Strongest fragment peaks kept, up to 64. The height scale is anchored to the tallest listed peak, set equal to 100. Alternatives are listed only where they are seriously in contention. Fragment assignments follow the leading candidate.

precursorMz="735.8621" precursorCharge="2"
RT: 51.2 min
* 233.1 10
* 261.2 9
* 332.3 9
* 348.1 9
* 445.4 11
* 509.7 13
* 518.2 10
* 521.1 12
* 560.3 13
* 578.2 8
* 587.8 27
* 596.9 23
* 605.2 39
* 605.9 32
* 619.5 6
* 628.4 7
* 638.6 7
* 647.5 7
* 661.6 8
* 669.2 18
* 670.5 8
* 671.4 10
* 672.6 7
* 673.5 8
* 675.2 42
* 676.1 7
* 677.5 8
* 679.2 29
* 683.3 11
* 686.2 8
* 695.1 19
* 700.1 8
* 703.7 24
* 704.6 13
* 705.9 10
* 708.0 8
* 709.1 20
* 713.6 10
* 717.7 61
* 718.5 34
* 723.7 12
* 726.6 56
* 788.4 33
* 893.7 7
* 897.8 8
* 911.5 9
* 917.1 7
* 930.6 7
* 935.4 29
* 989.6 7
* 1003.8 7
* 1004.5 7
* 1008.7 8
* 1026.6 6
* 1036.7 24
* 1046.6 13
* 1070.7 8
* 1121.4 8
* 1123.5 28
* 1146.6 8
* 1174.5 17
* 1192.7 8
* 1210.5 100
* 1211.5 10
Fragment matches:
1210.5 y12
726.6 parent-18(2+)
675.2 y7
788.4 y8
935.4 y9
1123.5 y11
560.3 y6
683.3 b6
445.4 y5
1211.5 y12 iso1
233.1 a2
518.2 b5-18
911.5 b8
348.1 b3
261.2 y3 or b2
332.3 y4
670.5 y13-18(2+)
1121.4 b10-18
676.1 y7 iso1
Candidate sequences:
- LFSSTM(ox)IDDLAGGK (confidence 99%)
Precursor mass error: +1.7 ppm
Bond coverage: 8 of 13
Residues the ladder does not order: L1-F2, S4-T5, A11-K14

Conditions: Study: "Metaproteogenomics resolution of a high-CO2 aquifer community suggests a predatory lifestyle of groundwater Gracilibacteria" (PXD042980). The sample: organism: groundwater microbial community; material: filtered groundwater biomass; setting: high-CO2 cold-water geyser groundwater; extract: SDS protein extract, in-gel tryptic digest. Enzyme used for proteolysis: trypsin. The fragmentation method was CID, and the measurements were made on LTQ Orbitrap Elite. Fragment m/z values are accurate only to about 0.5.